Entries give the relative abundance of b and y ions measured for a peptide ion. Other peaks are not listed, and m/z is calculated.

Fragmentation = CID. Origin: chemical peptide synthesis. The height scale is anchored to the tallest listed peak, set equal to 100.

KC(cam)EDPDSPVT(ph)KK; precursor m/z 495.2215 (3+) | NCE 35
147.113 1 y1
275.208 3 y2
278.149 5 y4(2+)
289.133 2 b2
315.631 1 b5(2+)
326.675 6 y5(2+)
370.191 49 y6(2+)
373.145 3 b6(2+)
416.661 11 b7(2+)
418.175 19 b3
427.705 60 y7(2+)
465.187 6 b8(2+)
476.231 100 y8(2+)
533.202 90 b4
533.744 23 y9(2+)
555.290 3 y4
598.266 2 y10(2+)
605.228 2 b10(2+)
630.255 4 b5
652.343 9 y5
669.276 16 b11(2+)
678.281 20 y11(2+)
739.375 4 y6
745.282 33 b6
832.314 7 b7

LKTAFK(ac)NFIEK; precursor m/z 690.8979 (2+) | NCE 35
242.186 17 b2
276.155 4 y2
281.173 3 b5(2+)
343.234 5 b3
389.239 4 y3
414.271 3 b4
484.266 2 y7(2+)
536.308 5 y4
561.340 7 b5
570.308 3 y9(2+)
617.845 2 b10(2+)
634.356 20 y10(2+)
650.351 19 y5
731.445 9 b6
820.456 18 y6
845.488 3 b7
967.525 31 y7
992.556 6 b8
1038.562 38 y8
1105.641 16 b9
1139.609 100 y9
1234.683 14 b10

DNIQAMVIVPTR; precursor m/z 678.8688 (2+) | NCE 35
230.077 5 b2
276.167 1 y2
343.161 6 b3
373.219 96 y3
443.763 4 y8(2+)
471.220 5 b4
472.288 100 y4
507.792 3 y9(2+)
542.257 10 b5
564.334 8 y10(2+)
585.372 75 y5
621.355 5 y11(2+)
684.440 12 y6
772.366 24 b7
815.481 23 y7
885.450 46 b8
886.518 40 y8
984.518 55 b9
1014.576 13 y9
1127.661 2 y10